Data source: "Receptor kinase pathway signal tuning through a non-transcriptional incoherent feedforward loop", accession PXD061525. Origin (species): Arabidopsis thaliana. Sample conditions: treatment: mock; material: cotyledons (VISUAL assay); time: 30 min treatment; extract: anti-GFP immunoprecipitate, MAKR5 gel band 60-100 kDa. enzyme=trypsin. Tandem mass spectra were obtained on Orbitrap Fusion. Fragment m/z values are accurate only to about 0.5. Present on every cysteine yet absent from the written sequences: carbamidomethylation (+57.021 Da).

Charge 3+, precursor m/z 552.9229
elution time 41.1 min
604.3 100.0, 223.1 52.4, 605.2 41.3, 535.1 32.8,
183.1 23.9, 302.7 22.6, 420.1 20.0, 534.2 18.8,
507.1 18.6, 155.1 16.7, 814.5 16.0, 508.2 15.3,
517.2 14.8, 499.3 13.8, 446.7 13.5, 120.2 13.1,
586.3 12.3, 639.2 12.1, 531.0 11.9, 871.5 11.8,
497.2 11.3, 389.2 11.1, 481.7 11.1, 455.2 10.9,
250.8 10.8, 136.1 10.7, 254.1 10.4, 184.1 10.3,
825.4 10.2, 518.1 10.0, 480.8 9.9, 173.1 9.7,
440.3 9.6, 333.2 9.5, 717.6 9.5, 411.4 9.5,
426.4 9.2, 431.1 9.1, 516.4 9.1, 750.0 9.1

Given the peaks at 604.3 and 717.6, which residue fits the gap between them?
Measured gap 113.3 versus residue mass 113.1: a match to leucine or isoleucine (L/I).

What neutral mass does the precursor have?
1655.747 Da, calculated as (m/z − 1.00728) × 3.

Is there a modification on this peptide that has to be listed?
No modifications to list.

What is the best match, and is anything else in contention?
- SYSDEGFGPIPSSWK | very strong

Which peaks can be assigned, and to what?
604.3 -> y5; 223.1 -> a2; 605.2 -> y5 isotope; 302.7 -> y5^2+; 420.1 -> y3; 507.1 -> y4; 814.5 -> y7; 120.2 -> imm. F; 586.3 -> y5-H2O; 639.2 -> b6; 871.5 -> y8; 136.1 -> imm. Y; 254.1 -> y4^2+; 333.2 -> y2; 717.6 -> y6

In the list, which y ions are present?
y2, y3, y4, y5, y6, y7 and y8.

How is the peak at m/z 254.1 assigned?
The annotation at m/z 254.1 is y4^2+, which stands for the last 4 residues (SSWK), charge 2+.

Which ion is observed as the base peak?
m/z: 604.3 | Ion: y5 | Description: the last 5 residues (PSSWK), charge 1+